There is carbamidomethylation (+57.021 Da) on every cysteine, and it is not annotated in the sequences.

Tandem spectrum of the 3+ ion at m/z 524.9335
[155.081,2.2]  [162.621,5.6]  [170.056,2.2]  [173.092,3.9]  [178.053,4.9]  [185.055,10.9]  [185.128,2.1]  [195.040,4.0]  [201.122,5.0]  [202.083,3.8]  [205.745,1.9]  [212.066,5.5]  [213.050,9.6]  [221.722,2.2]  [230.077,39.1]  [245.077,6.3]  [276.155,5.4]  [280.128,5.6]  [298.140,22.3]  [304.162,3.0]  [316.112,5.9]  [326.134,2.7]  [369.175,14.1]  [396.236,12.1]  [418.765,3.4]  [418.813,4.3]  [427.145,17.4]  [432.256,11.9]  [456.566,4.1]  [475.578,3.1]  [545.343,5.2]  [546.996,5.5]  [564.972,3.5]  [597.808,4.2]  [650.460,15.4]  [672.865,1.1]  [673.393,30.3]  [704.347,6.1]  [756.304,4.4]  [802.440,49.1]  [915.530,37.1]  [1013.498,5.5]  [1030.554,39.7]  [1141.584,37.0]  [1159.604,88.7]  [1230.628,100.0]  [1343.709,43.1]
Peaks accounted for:
ion	m/z
y2+ +EK	276.155
y3+ +R	432.256
y4+ +I	545.343
y5+ +Q	673.393
y6+ +E	802.440
y7+ +L	915.530
y8+ +D	1030.554
y9+ +E	1159.604
y10+ +A	1230.628
y11+ +L	1343.709
b2+ +DN	230.077
y9-H2O+	1141.584
b2-H2O+	212.066
b2-NH3+	213.050
b3-NH3+	326.134
a2+	202.083
int(LA)	185.128
int(ED)	245.077
int(AED)	316.112
Top candidate: DNLAEDLEQIREK - confident, 99%
Chemical formula: C65H109N19O26
Precursor error: -0.3 ppm
Backbone bonds with an ion: 10 of 12
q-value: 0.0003
Measured neutral mass: 1571.779 Da

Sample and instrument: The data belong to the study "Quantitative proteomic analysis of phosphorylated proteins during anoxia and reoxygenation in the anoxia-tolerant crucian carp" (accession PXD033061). The analysed material came from Carassius carassius. Sample details: material: brain; extract: phosphopeptides (TiO2 enrichment). The digest was prepared with trypsin. The measurements were made on Q Exactive.